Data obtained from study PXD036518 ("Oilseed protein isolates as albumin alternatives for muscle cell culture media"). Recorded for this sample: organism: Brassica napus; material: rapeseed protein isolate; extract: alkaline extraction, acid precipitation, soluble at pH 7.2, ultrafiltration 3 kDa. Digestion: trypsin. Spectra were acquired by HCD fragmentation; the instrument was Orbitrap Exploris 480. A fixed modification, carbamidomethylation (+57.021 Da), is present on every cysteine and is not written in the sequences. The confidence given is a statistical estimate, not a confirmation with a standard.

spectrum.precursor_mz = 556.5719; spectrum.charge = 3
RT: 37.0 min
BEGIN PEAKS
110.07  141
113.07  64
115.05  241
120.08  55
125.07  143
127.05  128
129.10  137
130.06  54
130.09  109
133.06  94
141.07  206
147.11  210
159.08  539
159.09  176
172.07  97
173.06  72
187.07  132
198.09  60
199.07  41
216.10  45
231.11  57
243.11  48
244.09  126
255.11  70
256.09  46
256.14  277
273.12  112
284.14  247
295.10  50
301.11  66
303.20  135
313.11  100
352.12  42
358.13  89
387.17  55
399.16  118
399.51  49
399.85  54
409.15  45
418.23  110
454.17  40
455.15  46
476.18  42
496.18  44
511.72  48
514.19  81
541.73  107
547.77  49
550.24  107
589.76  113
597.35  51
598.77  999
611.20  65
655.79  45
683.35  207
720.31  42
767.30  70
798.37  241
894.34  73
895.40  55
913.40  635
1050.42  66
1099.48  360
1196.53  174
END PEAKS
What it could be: {"GGN(deam)AGNPWDDGAHDGVK": "85%", "other": "15%"}
Modified residues: deamidation on N3
Molecular formula: C69H98N22O27
Error: -2.0 ppm
Share of listed intensity explained: 75%
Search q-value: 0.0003
Precursor neutral mass: 1666.694 Da
Labelled peaks:
* 110.07 = immonium H
* 115.05 = b2
* 129.10 = y1-H2O
* 130.09 = y1-NH3
* 147.11 = y1
* 159.08 = internal-N(deam)A-CO
* 159.09 = immonium W
* 172.07 = internal-GN
* 173.06 = internal-GN(deam)
* 187.07 = internal-N(deam)A
* 243.11 = internal-AGN
* 244.09 = internal-GN(deam)A
* 256.14 = internal-PW-CO
* 273.12 = a4
* 284.14 = internal-PW
* 301.11 = b4
* 303.20 = y3
* 358.13 = b5
* 399.16 = internal-PWD
* 418.23 = y4
* 454.17 = b6-H2O
* 455.15 = b6-NH3
* 514.19 = internal-PWDD
* 541.73 = y10-NH3(2+)
* 550.24 = y10(2+)
* 589.76 = y11-H2O(2+)
* 598.77 = y11(2+)
* 655.79 = y12(2+)
* 683.35 = y7
* 798.37 = y8
* 913.40 = y9
* 1099.48 = y10
* 1196.53 = y11